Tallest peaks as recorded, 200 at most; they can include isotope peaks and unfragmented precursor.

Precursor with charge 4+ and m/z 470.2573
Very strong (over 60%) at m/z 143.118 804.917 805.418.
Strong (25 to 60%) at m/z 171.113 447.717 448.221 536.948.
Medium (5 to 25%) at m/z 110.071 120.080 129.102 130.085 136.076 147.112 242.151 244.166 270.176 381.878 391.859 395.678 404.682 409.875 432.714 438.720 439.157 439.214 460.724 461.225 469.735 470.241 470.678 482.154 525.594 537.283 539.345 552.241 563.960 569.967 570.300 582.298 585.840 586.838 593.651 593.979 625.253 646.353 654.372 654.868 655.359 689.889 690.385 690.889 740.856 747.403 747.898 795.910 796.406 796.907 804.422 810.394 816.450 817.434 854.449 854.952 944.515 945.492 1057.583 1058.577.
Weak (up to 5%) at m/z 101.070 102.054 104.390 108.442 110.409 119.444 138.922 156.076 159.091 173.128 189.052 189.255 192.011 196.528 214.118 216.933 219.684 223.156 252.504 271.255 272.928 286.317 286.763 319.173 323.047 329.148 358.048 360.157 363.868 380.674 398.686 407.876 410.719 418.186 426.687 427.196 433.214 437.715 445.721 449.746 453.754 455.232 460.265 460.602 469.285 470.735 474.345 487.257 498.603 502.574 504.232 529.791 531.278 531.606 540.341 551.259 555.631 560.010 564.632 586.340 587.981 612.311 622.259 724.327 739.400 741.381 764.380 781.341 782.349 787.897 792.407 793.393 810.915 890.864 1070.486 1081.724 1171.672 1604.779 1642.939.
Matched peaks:
| m/z | ion |
|---|---|
| 147.112 | y1 +K |
| 539.345 | y4 +HRV |
| 270.176 | y4++ |
| 654.372 | y5 +N[Deamidated] |
| 817.434 | y6 +Y |
| 945.492 | y7 +Q |
| 1058.577 | y8 +L |
| 529.791 | y8++ |
| 1171.672 | y9 +L |
| 747.898 | y12++ +DAH |
| 804.917 | y13++ +N |
| 536.948 | y13+++ |
| 854.449 | y14++ +V |
| 569.967 | y14+++ |
| 593.651 | y15+++ +A |
| 171.113 | b2 +VA |
| 410.719 | b8++ |
| 129.102 | y1-H2O |
| 130.085 | y1-NH3 |
| 319.173 | y5-NH3++ |
| 646.353 | y10-NH3++ |
| 795.910 | y13-H2O++ |
| 796.406 | y13-NH3++ |
| 143.118 | a2 |
| 214.118 | int VN |
| 242.151 | int LQ |
| 329.148 | int VND |
| 101.070 | imm Q |
| 110.071 | imm H |
| 136.076 | imm Y |
| 537.283 | y13+++ 13C |
| 570.300 | y14+++ 13C |
| 796.907 | y13-NH3++ 13C |
| 805.418 | y13++ 13C |
| 854.952 | y14++ 13C |
Call: VAVNDAHLLQYN[Deamidated]HRVK
P(correct): 80%
Other contenders: VAVN[Deamidated]DAHLLQYNHRVK, probability 10%; VAVNDAHLLQYNHRVK via the M+1 peak, probability 5%
Protein match: Galectin-3 (LGALS3, P17931); Protein's organism: Homo sapiens; Observed mass: 1877.000 Da

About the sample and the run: The specimen is from Homo sapiens. The proteins were cleaved with trypsin. The fragmentation method was HCD.